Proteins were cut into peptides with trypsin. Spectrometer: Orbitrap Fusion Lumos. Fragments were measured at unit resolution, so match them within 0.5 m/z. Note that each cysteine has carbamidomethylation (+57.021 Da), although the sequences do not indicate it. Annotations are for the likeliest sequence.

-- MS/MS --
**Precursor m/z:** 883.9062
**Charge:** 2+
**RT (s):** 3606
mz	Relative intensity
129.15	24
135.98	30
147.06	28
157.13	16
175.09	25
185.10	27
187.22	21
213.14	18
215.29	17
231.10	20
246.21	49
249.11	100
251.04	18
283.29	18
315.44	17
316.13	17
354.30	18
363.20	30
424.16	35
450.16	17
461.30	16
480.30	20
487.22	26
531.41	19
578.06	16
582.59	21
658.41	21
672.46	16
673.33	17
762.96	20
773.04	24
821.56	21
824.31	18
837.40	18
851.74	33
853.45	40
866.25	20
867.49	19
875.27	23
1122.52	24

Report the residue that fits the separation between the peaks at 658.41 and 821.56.
The difference is 163.15, which corresponds to tyrosine (Y), residue mass 163.06.

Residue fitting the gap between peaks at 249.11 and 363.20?
The residue mass of asparagine (N) is 114.04, which matches the gap of 114.09.

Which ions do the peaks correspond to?
  249.11 b2
  246.21 y2
  135.98 imm(Y)
  363.20 b3
  175.09 y1
  1122.52 y10
  875.27 prec-H2O++
  658.41 y6
  821.56 y7
  231.10 b2-H2O
  531.41 b5
  157.13 y1-H2O

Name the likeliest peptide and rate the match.
M[Oxidation]TNPANGEDYIIADAR
Probability correct: 0.99
Not ruled out: none close